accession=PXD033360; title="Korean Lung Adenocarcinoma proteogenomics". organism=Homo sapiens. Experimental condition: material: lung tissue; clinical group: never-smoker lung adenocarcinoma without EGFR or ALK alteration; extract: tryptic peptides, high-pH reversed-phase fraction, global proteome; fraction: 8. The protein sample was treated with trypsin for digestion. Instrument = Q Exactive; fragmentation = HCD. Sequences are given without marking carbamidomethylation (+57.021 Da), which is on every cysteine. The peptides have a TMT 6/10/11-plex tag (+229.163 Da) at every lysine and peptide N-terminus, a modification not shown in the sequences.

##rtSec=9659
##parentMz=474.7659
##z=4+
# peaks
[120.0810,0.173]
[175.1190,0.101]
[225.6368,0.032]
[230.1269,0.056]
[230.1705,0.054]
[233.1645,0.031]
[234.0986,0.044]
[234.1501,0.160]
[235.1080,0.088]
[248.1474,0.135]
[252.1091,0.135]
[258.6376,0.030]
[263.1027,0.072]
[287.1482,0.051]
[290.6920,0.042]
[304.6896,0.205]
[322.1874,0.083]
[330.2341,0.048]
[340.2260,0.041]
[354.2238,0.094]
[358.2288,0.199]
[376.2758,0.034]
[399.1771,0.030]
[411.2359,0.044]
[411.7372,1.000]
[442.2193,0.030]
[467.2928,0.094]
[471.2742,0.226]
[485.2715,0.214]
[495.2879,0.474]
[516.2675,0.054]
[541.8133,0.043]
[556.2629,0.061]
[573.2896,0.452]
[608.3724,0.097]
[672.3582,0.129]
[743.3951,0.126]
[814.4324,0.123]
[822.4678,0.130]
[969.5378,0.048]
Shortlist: {"QHLVDFLAAVGGHFR": "near certain, 99%"}
Modified residues: only the fixed ones
Elemental formula: C85[13C]4H135N24[15N]O21
Precursor error: -1.3 ppm
Protein match: Tyrosine--tRNA ligase, mitochondrial (YARS2, Q9Y2Z4)
Residues: 180-194
Organism: Homo sapiens
Measured neutral mass: 1895.034 Da
Order not fixed by the main ion series: none
Fragment ions:
imm F 120.08
y(1) 175.12
y(3)^2 230.13
whole tag 230.17
internal DF-CO 235.11
b(2)^2 248.15
internal GGH 252.11
y(4)^2 258.64
internal DF 263.10
y(5)^2 287.15
b(3)^2 304.69
y(2) 322.19
a(1) 330.23
b(4)^2 354.22
b(1) 358.23
internal GGHF 399.18
b(5)^2 411.74
y(3)-NH3 442.22
a(2) 467.29
b(6)^2 485.27
b(2) 495.29
y(4) 516.27
b(7)^2 541.81
y(5)-NH3 556.26
y(5) 573.29
b(3) 608.37
y(6) 672.36
y(7) 743.40
y(8) 814.43
b(5) 822.47
b(6) 969.54